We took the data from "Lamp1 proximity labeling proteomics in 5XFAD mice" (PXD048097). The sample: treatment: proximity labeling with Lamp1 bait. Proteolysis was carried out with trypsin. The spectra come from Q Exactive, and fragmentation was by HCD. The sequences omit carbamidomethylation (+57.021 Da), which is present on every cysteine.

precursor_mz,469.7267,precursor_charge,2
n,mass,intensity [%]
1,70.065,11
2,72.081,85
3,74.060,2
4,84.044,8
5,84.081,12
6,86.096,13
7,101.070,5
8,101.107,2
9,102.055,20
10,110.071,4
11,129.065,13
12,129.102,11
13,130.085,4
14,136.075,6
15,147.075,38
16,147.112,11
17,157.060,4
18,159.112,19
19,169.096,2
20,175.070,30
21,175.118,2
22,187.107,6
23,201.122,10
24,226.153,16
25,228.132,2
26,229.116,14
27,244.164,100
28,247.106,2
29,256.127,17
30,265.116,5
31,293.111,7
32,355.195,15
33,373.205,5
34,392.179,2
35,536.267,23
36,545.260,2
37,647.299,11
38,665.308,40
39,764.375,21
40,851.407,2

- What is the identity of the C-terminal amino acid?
  The residue is lysine (K).

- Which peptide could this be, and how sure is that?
  SSVEYEPK (confident, 99%)

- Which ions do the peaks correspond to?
  70.065 [immonium P]; 72.081 [immonium V]; 84.044 [immonium E-H2O]; 84.081 [immonium K-NH3]; 101.107 [immonium K]; 102.055 [immonium E]; 129.102 [y1-H2O]; 130.085 [y1-NH3]; 136.075 [immonium Y]; 147.075 [a2]; 147.112 [y1]; 157.060 [b2-H2O]; 159.112 [int. SV-CO]; 169.096 [int. SV-H2O]; 175.070 [b2]; 187.107 [int. SV]; 201.122 [int. VE-CO]; 226.153 [y2-H2O]; 229.116 [int. VE]; 244.164 [y2]; 256.127 [b3-H2O]; 265.116 [int. EY-CO]; 293.111 [int. EY]; 355.195 [y3-H2O]; 373.205 [y3]; 392.179 [int. VEY]; 536.267 [y4]; 647.299 [y5-H2O]; 665.308 [y5]; 764.375 [y6]; 851.407 [y7]

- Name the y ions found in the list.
  y1, y2, y3, y4, y5, y6 and y7.

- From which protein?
  Propionyl-CoA carboxylase alpha chain, mitochondrial (Pcca, Q91ZA3), residues 48 to 55.

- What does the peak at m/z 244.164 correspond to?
  For m/z 244.164, the assignment is y2: the last 2 residues (PK), charge 1+.